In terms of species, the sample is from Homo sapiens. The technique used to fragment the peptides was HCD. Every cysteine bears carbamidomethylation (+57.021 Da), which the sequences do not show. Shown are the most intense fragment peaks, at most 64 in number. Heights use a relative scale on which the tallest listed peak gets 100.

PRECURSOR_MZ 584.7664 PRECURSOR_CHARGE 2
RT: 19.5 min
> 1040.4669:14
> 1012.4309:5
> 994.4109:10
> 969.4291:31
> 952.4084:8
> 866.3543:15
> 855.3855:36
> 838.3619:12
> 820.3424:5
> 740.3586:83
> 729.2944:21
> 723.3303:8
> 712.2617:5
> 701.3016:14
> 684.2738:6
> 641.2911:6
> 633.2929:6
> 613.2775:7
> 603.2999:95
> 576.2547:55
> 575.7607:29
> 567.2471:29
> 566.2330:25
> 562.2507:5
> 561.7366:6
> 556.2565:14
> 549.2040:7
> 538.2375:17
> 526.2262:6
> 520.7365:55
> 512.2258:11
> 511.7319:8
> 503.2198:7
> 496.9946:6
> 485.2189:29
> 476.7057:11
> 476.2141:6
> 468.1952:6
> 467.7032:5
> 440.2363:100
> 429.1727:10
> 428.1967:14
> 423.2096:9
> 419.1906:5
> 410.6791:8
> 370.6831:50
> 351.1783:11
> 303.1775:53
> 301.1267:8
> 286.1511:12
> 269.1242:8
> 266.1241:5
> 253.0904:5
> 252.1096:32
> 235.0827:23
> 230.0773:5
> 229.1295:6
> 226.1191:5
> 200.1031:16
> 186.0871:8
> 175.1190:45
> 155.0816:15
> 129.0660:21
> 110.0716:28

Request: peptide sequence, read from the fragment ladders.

The uncharged mass of the precursor at m/z 584.7664 (2+) is 1167.518 Da.

From the C-terminus, the y series, with water plus one proton (19.018) as its origin:
y1 175.1190: +156.1012 = R
y2 303.1775: +128.0585 = Q
y3 440.2363: +137.0588 = H
y4 603.2999: +163.0636 = Y
y5 740.3586: +137.0587 = H
y6 855.3855: +115.0269 = D
y7 969.4291: +114.0436 = N
y8 1040.4669: +71.0378 = A
Step from the last y ion to MH+: 128.06 = a gap that fits Q, or A + G (order open)

The b-ion series, read from the N-terminus, with a start of 1.007 (one proton):
b? 129.0660: +128.0587 = a gap that fits Q, or A + G (order open)
b? 200.1031: +71.0371 = A
b? 429.1727: +229.0696 = a gap that fits D + N (order open)
b? 566.2330: +137.0603 = H
b? 729.2944: +163.0614 = Y
b? 866.3543: +137.0599 = H
b? 994.4109: +128.0566 = Q
Between the last b ion and the whole peptide (MH+ - H2O): 156.10 = R

From these steps alone: {128.0587}ANDHYHQR.

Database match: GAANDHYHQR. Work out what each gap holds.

- GA: calculated 128.059, observed 128.0587
Peptide mass: 1167.517 Da (calculated).

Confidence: very high
What each peak is: 440.2363 (y3), 603.2999 (y4), 740.3586 (y5), 520.7365 (y8(2+)), 576.2547 (precursor-NH3(2+)), 303.1775 (y2), 370.6831 (y5(2+)), 175.1190 (y1), 855.3855 (y6), 969.4291 (y7), 575.7607 (precursor-H2O(2+)), 485.2189 (y7(2+)), 110.0716 (imm H), 566.2330 (b6), 129.0660 (b2), 729.2944 (b7), 538.2375 (a6), 200.1031 (b3), 866.3543 (b8), 1040.4669 (y8), 701.3016 (a7), 556.2565 (y9(2+)), 428.1967 (y6(2+)), 838.3619 (y6-NH3), 286.1511 (y2-NH3), 476.7057 (y7-NH3(2+)), 512.2258 (y8-NH3(2+)), 429.1727 (b5), 994.4109 (b9), 423.2096 (y3-NH3), 952.4084 (y7-NH3), 186.0871 (int. AN), 723.3303 (y5-NH3), 511.7319 (y8-H2O(2+)), 549.2040 (b6-NH3), 476.2141 (y7-H2O(2+)), 230.0773 (int. ND), 712.2617 (b7-NH3), 266.1241 (int. HQ), 419.1906 (y6-H2O(2+))